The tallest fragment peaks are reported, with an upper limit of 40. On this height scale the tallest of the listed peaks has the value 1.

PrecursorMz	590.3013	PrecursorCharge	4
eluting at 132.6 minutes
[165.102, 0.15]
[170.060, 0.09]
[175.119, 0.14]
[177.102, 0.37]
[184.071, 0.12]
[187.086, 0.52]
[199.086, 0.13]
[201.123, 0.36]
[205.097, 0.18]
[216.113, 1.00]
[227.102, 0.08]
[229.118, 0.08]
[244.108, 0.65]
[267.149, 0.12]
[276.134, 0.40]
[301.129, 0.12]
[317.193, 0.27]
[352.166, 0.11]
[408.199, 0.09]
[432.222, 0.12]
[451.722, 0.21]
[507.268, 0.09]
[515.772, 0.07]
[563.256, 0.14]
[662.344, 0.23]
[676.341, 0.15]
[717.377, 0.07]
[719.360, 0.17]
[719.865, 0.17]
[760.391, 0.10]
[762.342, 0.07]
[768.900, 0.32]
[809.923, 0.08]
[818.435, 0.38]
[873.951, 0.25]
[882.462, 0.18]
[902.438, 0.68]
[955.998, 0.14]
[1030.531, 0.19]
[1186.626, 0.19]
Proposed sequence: GWGFFQVVNHGVKPELMDAAR (0.99)
Mods: none
Elemental formula: C108H160N30O28S
Calculated monoisotopic mass: 2357.1739 Da
Precursor mass error: +0.9 ppm
Share of listed intensity explained: 80%
Measured neutral mass: 2357.176 Da
Residues whose order the peaks leave open: G1-W2, G11-V12, P14-E15
Marked peaks: 175.12 [y1] | 177.10 [GF-CO internal] | 205.10 [GF internal] | 216.11 [a2] | 227.10 [PE internal] | 244.11 [b2] | 276.13 [FQ internal] | 301.13 [b3] | 317.19 [y3] | 352.17 [GFF internal] | 408.20 [VNHG internal] | 432.22 [y4] | 451.72 [y8(2+)] | 515.77 [y9(2+)] | 563.26 [y5] | 662.34 [y12(2+)] | 676.34 [y6] | 719.36 [y13(2+)] | 719.87 [b13-H2O(2+)] | 760.39 [y14-NH3(2+)] | 768.90 [y14(2+)] | 809.92 [y15-NH3(2+)] | 818.44 [y15(2+)] | 873.95 [y16-NH3(2+)] | 882.46 [y16(2+)] | 902.44 [y8] | 956.00 [y17(2+)] | 1030.53 [y9] | 1186.63 [y11]

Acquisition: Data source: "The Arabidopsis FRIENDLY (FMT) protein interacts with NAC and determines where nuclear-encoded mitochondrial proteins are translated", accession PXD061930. The analysed material came from Arabidopsis thaliana. Sample conditions: material: seedlings; time: 8 days growth, 6 h biotin labelling; medium: liquid medium; extract: streptavidin-purified biotinylated proteins, on-bead trypsin digest. Digestion protease: trypsin. MS instrument: Q Exactive Plus.